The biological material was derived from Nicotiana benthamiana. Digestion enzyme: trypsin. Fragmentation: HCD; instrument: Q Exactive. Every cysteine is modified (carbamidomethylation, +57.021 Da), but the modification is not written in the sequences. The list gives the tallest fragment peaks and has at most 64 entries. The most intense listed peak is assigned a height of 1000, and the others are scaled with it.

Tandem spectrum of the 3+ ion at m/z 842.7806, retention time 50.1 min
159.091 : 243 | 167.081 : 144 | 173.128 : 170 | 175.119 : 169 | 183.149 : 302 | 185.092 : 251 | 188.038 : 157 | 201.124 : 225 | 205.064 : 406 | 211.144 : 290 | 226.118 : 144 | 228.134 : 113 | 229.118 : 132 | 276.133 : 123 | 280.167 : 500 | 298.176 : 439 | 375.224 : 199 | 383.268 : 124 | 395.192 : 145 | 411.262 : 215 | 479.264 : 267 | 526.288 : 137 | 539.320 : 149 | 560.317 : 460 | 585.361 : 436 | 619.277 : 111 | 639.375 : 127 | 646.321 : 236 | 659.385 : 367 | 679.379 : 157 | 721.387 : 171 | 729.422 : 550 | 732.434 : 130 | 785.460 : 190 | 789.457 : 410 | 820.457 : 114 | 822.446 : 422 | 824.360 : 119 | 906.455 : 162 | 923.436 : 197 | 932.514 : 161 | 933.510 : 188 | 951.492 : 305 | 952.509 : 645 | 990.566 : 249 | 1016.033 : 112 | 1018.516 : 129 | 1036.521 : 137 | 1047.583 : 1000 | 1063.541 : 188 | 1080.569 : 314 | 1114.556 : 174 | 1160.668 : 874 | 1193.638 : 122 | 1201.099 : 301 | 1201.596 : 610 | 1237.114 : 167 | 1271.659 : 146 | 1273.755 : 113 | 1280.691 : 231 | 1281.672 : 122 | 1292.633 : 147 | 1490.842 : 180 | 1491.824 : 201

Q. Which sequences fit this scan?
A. YSVCSAVGVLPLSLQYGFPIVEK
Assignment confidence: 99%

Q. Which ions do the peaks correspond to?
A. 952.509 y8, 280.167 PLS-H2O internal, 298.176 PLS internal, 585.361 y5, 789.457 y7, 1080.569 y9, 1280.691 y11, 411.262 LPLS internal, 375.224 y3, 923.436 b9, 1063.541 y9-NH3, 1490.842 y13, 539.320 PLSLQ internal, 1036.521 b10, 732.434 y6, 1018.516 b10-H2O, 1193.638 y10, 824.360 b8, 228.134 AVG internal
Probable second peptide in the scan: IDPSILGGLVIEFGQK, 2+, precursor 843.48. Ions: 229.118 b2, 479.264 y4, 526.288 b5, 639.375 b6, 721.387 y6, 820.457 y7, 990.566 y9, 1047.583 y10, 1160.668 y11, 1273.755 y12